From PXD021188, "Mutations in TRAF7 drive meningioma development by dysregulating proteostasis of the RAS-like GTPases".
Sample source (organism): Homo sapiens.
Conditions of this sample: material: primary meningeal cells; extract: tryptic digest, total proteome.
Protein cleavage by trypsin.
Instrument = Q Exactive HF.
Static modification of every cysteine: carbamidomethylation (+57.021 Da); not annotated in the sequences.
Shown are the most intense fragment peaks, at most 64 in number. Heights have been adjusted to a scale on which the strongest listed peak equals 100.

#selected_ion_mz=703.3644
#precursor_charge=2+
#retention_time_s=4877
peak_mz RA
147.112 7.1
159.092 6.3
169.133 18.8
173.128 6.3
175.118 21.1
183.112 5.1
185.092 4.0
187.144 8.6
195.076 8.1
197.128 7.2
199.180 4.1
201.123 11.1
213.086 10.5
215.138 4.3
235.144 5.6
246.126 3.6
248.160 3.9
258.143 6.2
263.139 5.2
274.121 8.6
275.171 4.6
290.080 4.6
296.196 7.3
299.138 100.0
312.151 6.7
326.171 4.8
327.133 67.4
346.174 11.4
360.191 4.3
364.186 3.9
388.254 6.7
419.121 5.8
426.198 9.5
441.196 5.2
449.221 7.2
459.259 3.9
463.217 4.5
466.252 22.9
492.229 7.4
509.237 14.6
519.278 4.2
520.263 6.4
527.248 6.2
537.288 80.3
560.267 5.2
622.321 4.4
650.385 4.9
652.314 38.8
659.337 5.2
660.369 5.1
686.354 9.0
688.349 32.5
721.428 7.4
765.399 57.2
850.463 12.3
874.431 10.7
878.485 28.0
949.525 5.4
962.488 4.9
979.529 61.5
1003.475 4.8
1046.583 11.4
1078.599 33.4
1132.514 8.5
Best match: ETEPVEAYVIQK
Confidence: probable
Also possible: n/a
Modified residues: none
Elemental formula: C63H100N14O22
Mass error: +0.4 ppm
Intensity explained: 8%
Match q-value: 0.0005
Stretches of unproven order: E1-E3, Y8-V9
Ions assigned: 147.112 -> y1 | 275.171 -> y2 | 388.254 -> y3 | 650.385 -> y5 | 721.428 -> y6 | 850.463 -> y7 | 949.525 -> y8 | 1046.583 -> y9 | 258.143 -> y2-NH3 | 213.086 -> b2-H2O
Further peaks fit a co-eluting peptide: YYVTIIDAPGHR, charge 2, m/z 702.87; its peaks: 175.118 -> y1 | 327.133 -> b2 | 426.198 -> b3 | 466.252 -> y4 | 527.248 -> b4 | 537.288 -> y5 | 652.314 -> y6 | 765.399 -> y7 | 878.485 -> y8 | 979.529 -> y9 | 1078.599 -> y10